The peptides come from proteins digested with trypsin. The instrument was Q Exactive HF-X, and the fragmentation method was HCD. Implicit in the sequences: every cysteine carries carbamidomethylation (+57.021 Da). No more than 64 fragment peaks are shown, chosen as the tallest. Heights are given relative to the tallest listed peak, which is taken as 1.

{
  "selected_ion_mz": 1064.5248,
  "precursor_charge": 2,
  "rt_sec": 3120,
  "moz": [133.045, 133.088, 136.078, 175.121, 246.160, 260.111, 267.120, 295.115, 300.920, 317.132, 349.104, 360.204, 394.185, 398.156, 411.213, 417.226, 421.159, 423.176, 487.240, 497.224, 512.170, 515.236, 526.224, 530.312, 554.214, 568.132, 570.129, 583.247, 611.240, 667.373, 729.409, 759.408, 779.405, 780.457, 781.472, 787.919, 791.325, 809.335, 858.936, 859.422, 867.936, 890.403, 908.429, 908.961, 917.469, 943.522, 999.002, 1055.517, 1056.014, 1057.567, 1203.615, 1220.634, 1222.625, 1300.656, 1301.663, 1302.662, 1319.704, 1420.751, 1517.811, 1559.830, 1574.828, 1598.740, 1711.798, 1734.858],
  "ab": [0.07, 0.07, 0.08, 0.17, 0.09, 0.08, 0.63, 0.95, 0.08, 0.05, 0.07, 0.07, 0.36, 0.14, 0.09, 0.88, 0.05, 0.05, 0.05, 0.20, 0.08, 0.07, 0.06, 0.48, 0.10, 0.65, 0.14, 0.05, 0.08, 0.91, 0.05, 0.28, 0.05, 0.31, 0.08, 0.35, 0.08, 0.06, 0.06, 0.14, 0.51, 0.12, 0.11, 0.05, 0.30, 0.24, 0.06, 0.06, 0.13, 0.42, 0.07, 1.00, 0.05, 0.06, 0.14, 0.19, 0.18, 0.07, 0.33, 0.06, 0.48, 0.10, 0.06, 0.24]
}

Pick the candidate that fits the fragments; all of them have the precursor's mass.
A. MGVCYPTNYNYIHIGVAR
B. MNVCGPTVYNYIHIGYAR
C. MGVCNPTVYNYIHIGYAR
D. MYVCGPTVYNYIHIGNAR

Select D (MYVCGPTVYNYIHIGNAR). Count the b and y ions that match: 9 for A, 3 for B, 3 for C and 25 for D.

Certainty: very strong
Explained peaks:
  1220.634 y10
  295.115 b2
  667.373 y6
  417.226 y4
  267.120 a2
  867.936 y15^2
  1574.828 y14
  530.312 y5
  1057.567 y9
  394.185 b3
  787.919 y14^2
  1517.811 y13
  780.457 y7
  917.469 y16^2
  759.408 y13^2
  1734.858 y15
  943.522 y8
  1319.704 y11
  175.121 y1
  859.422 y15-NH3^2
  1056.014 precursor-NH3^2
  890.403 b8-H2O
  1598.740 b13
  554.214 b4
  246.160 y2
  136.078 imm. Y
  791.325 b7-H2O
  260.111 int. VC
  611.240 b5
  1203.615 y10-NH3
  1420.751 y12
  133.045 imm. C(cam)
  360.204 y3
  858.936 y15-H2O^2
  1055.517 precursor-H2O^2
  999.002 y17^2
  526.224 a4
  779.405 y14-NH3^2
  317.132 int. VCG
  583.247 a5
  908.961 y16-NH3^2
  423.176 int. YVC